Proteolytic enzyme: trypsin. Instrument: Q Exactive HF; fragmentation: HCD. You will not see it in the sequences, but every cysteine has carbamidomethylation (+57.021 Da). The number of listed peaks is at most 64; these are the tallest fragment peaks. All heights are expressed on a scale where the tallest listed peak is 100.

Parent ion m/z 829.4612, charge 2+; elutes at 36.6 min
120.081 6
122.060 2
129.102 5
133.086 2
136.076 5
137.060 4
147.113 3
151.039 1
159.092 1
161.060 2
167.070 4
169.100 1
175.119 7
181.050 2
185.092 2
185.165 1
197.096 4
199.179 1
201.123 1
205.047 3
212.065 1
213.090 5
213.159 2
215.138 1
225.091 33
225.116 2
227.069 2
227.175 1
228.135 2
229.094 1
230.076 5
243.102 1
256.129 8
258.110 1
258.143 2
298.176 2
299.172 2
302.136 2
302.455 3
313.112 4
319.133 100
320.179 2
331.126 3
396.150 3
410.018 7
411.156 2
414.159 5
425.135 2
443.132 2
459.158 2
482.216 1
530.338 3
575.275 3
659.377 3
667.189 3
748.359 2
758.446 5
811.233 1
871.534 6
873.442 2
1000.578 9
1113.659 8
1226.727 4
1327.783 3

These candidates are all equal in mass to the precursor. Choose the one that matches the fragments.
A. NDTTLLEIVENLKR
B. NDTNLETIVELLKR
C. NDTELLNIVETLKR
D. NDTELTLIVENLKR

(A)
b and y ions matched in the spectrum: 11 for A, 4 for B, 4 for C and 8 for D.

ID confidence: 99%
Annotated peaks: y1 175.119, b2-H2O 212.065, b2 230.076, b3-H2O 313.112, b3 331.126, b4-H2O 414.159, y4 530.338, y5 659.377, y6 758.446, y7 871.534, y8 1000.578, y9 1113.659, y10 1226.727, y11 1327.783